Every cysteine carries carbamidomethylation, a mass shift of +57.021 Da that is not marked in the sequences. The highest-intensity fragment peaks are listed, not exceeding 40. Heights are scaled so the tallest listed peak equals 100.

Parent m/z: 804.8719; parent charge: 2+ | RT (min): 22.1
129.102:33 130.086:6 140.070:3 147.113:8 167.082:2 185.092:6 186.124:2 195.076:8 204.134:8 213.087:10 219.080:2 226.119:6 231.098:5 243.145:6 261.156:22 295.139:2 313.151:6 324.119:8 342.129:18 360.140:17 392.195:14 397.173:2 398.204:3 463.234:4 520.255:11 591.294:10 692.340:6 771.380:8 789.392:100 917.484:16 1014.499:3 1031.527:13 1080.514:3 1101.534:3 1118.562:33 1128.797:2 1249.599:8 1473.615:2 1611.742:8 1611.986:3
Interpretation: ETEMSNKPTAGAMGGK, 0.99
Formula: C64H109N19O25S2 | Monoisotopic mass: 1607.7283 Da | Intensity explained: 85% | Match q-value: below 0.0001 | Protein: Putative crp1/csrp1/crip1 (G4VJG3) | Location: 88-103 | Taxon: Schistosoma mansoni | Observed mass: 1607.729 Da | Stretches of unproven order: E1-T2
Fragment matches:
129.102 33 y1-H2O
130.086 6 y1-NH3
140.070 3 none
147.113 8 y1
167.082 2 none
185.092 6 none
186.124 2 y2-H2O
195.076 8 none
204.134 8 y2
213.087 10 b2-H2O
219.080 2 int(MS)
226.119 6 none
231.098 5 b2
243.145 6 y3-H2O
261.156 22 y3
295.139 2 none
313.151 6 none
324.119 8 none
342.129 18 b3-H2O
360.140 17 b3
392.195 14 y4
397.173 2 none
398.204 3 int(PTAGA)
463.234 4 y5
520.255 11 y6
591.294 10 y7
692.340 6 y8
771.380 8 y9-H2O
789.392 100 y9
917.484 16 y10
1014.499 3 y11-NH3
1031.527 13 y11
1080.514 3 none
1101.534 3 y12-NH3
1118.562 33 y12
1128.797 2 none
1249.599 8 y13
1473.615 2 none
1611.742 8 none
1611.986 3 none

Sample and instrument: Sample from Schistosoma mansoni. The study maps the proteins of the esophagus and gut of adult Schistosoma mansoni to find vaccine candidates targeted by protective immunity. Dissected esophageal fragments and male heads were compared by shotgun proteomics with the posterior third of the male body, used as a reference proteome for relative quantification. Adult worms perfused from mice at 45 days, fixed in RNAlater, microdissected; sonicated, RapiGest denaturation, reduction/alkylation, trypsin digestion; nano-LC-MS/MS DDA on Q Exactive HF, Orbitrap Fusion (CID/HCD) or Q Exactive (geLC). Sample conditions: material: esophageal fragment; time: adult, 45 days after mouse infection. The protein sample was treated with trypsin for digestion.